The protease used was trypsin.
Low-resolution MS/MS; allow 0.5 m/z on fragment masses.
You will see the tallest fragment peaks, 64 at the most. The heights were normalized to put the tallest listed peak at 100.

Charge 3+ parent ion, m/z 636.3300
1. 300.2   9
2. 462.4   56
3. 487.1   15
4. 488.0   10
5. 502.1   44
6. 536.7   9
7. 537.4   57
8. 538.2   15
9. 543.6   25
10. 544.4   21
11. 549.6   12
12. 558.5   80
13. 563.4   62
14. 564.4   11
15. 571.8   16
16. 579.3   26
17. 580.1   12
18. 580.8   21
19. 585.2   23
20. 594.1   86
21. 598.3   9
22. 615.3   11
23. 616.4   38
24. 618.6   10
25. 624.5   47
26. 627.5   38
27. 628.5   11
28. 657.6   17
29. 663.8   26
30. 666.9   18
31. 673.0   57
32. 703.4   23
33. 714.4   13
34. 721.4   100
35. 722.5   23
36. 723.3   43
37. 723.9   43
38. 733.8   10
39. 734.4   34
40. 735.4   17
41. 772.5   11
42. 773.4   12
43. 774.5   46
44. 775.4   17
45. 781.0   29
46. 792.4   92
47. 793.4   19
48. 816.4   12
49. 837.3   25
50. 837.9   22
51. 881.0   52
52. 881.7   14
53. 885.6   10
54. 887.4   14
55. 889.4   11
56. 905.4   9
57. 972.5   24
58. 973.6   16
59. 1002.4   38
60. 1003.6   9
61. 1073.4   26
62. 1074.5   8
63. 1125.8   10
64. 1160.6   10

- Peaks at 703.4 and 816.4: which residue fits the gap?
  Observed 113.0, residue mass 113.1, matched to leucine or isoleucine (L/I).

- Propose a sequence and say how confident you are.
  MNKSELIDAIASATDLSK (confidence 0.99)

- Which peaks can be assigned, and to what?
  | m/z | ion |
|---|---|
| 462.4 | y4 |
| 502.1 | b9^2+ |
| 558.5 | b10^2+ |
| 563.4 | y5 |
| 564.4 | y5 M+1 |
| 594.1 | b11^2+ |
| 673.0 | b13^2+ |
| 703.4 | b6 |
| 721.4 | y7 |
| 722.5 | y7 M+1 |
| 723.3 | b14^2+ |
| 781.0 | b15^2+ |
| 792.4 | y8 |
| 793.4 | y8 M+1 |
| 816.4 | b7 |
| 837.9 | b16^2+ |
| 881.0 | b17^2+ |
| 905.4 | y9 |
| 1002.4 | b9 |

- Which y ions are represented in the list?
  y4, y5, y7, y8 and y9.